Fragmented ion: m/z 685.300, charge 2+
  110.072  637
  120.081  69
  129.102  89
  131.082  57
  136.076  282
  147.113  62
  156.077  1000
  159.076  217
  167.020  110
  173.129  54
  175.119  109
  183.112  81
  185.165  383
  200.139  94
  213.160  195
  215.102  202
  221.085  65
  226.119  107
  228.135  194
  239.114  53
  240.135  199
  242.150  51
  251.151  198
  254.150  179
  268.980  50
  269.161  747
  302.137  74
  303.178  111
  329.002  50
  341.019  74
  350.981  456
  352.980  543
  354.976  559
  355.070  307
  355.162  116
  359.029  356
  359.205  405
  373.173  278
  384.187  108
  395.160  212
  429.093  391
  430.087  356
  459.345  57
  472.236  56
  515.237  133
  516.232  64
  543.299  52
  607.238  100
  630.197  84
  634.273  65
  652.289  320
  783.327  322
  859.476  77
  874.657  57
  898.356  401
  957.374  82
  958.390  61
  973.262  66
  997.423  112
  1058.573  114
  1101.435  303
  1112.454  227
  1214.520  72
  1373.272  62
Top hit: ASVDVDMHMDLH, secure
PTMs: none | Molecular formula: C56H88N16O20S2 | Theoretical neutral mass: 1368.5802 Da | Explained intensity: 45% | Backbone bonds with an ion: 9 of 11 | From protein: Beta,beta-carotene 15,15'-dioxygenase (BCO1, Q9HAY6) | Protein's organism: Homo sapiens | Observed mass: 1368.585 Da | Residues the ladder does not order: A1-S2, H8-M9
Identified fragments: 156.077 = y1, 269.161 = y2, 384.187 = y3, 652.289 = y5, 783.327 = y6, 898.356 = y7, 997.423 = y8, 1112.454 = y9, 159.076 = b2, 373.173 = b4, 472.236 = b5, 1101.435 = b10, 1214.520 = b11, 251.151 = y2-H2O, 634.273 = y5-H2O, 240.135 = b3-H2O, 355.162 = b4-H2O, 131.082 = a2, 215.102 = internal-VD, 302.137 = internal-SVD, 110.072 = imm(H)

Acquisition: This sample is of Homo sapiens origin. Dissociation method: HCD.